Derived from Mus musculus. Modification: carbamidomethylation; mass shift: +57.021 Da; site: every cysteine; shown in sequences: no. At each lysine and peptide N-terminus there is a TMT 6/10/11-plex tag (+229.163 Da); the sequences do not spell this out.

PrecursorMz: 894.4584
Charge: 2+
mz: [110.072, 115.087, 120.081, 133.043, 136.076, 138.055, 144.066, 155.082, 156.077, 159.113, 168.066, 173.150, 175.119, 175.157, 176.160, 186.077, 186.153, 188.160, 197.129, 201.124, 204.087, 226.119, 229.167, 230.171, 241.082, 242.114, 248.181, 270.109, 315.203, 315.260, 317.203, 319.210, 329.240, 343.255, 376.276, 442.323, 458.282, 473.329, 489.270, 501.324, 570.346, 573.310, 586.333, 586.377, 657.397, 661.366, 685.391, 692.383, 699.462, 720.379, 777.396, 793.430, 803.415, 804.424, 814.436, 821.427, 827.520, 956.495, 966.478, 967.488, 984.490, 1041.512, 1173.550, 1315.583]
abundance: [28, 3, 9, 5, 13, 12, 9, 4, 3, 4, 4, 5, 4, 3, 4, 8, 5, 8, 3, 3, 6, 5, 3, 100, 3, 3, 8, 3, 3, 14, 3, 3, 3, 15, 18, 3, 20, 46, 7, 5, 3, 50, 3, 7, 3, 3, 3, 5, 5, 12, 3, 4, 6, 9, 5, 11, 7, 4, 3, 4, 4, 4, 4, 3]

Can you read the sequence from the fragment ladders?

For precursor m/z 894.4584 and charge 2+: neutral mass 1786.902 Da.

Reading from the C-terminal end, the y series starts at water plus a proton (19.018):
y1 376.276: +357.258 = K(+229.16)
y2 473.329: +97.053 = P
y? 804.424: +331.095 = residues not identified by this step
y? 967.488: +163.064 = Y
Step from the final y ion to the whole peptide (MH+): 820.42 = residues not identified by this step

b series from the N-terminal end, starting value H+ (1.007):
b1 343.255: +342.248 = L/I with the terminal +229.16
b2 458.282: +115.027 = D
b3 573.310: +115.028 = maybe D
b4 720.379: +147.069 = F
b5 821.427: +101.048 = T
b6 984.490: +163.063 = Y
b7 1041.512: +57.022 = G
b9 1315.583: +274.071 = maybe C(+57.02) + N; order not shown
Gap between the last b ion and the whole peptide (MH+, less water): 454.32 = maybe K(+229.16) + P; order not shown

Reading, N- to C-terminus: LD[115.028 Da]FTYG[274.071 Da]PK (unresolved stretches are given as masses). Any L could be I.

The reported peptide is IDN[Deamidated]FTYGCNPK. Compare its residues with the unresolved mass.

N[Deamidated] accounts for the 115.028 gap (calc. 115.027).
C[Carbamidomethyl]N accounts for the 274.071 gap (calc. 274.074).
Peptide mass: 1786.897 Da (calculated).

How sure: 0.99
Fragment ions:
y1	376.276
y2	473.329
y5	804.424
y6	967.488
b1	343.255
b2	458.282
b3	573.310
b4	720.379
b5	821.427
b6	984.490
b7	1041.512
b9	1315.583
y3-NH3	570.346
b5-H2O	803.415
b6-H2O	966.478
a1	315.260
a4	692.383
a5	793.430
a6	956.495
imm(F)	120.081
imm(C(cam))	133.043
imm(Y)	136.076
tag ion	230.171